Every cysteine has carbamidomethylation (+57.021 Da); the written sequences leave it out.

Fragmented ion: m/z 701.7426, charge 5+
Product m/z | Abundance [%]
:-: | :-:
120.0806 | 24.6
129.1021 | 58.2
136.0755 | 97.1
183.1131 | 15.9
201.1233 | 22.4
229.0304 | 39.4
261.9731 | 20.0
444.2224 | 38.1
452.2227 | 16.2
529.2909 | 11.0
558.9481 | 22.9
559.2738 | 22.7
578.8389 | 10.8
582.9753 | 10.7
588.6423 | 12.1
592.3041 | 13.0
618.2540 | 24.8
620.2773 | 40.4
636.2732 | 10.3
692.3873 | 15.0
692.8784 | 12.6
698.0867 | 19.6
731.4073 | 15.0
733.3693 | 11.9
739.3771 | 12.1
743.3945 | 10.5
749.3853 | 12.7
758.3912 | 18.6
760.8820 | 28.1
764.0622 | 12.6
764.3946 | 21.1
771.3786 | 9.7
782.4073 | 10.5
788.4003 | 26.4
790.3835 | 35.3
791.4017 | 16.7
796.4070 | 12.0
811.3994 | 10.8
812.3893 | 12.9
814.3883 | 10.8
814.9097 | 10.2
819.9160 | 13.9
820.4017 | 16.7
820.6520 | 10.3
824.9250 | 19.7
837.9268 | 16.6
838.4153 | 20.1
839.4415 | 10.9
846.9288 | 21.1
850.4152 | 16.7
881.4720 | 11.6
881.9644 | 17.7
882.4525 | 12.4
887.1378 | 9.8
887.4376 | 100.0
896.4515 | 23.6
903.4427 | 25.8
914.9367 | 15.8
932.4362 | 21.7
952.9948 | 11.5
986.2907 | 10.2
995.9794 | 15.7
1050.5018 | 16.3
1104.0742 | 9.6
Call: KCDVDIRKDLYANTVLSGGTTM(ox)YPGIADRMQ (confidence 90%)
Mods: oxidation on M22
Share of listed intensity explained: 38%
Order not shown by the fragments: K1-D5, I6-R7, K8-A12, S17-T20, T21-M22, Y23-P24, A27-Q31
Peak assignments:
* 136.0755 = Imm-Y
* 444.2224 = b7²⁺
* 618.2540 = b5
* 620.2773 = y5
* 733.3693 = y6
* 739.3771 = b12²⁺
* 790.3835 = y7
* 796.4070 = b13²⁺
* 837.9268 = b14-H2O²⁺
* 838.4153 = b14-NH3²⁺
* 846.9288 = b14²⁺
* 887.4376 = b7
* 896.4515 = b15²⁺
* 952.9948 = b16²⁺
* 1050.5018 = y9
* 1104.0742 = b20²⁺

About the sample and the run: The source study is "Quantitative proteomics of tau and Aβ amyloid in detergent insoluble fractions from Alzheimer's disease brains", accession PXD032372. The sample was sourced from Homo sapiens. Sample conditions: material: frontal cortex; clinical group: Alzheimer's disease. Enzyme: Lys-N. Recorded with HCD fragmentation (instrument: Orbitrap Eclipse).